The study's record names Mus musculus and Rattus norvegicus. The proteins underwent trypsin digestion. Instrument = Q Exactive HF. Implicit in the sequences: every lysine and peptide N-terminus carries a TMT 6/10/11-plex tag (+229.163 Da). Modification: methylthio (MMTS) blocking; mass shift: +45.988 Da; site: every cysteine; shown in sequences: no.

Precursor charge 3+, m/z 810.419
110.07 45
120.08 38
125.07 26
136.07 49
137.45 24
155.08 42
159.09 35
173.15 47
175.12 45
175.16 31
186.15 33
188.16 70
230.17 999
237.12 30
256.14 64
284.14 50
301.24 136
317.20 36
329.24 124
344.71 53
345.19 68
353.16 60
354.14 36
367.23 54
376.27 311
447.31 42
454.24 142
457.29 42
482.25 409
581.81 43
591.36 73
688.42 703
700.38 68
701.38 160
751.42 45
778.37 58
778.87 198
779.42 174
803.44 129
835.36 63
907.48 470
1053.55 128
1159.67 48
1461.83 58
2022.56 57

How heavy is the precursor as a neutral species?
Applying (m/z − 1.00728) × 3 yields 2428.235 Da.

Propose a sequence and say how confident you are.
#1 HDPSLQPWSVSYDPGSAK | 0.99

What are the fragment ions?
230.17,cleaved tag
688.42,y5
907.48,b6
482.25,b2
376.27,y1
779.42,b5
454.24,b6^2
803.44,y6
1053.55,y8
591.36,y4
256.14,int PW-CO
367.23,b1
344.71,y5^2
284.14,int PW
136.07,Y immonium
751.42,a5
110.07,H immonium
447.31,y2
155.08,int PG
159.09,W immonium

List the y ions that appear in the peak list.
y1, y2, y4, y5, y6 and y8.

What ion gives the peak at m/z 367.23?
Ion: b1. m/z: 367.23. Corresponds to the first residue (H), charge 1+.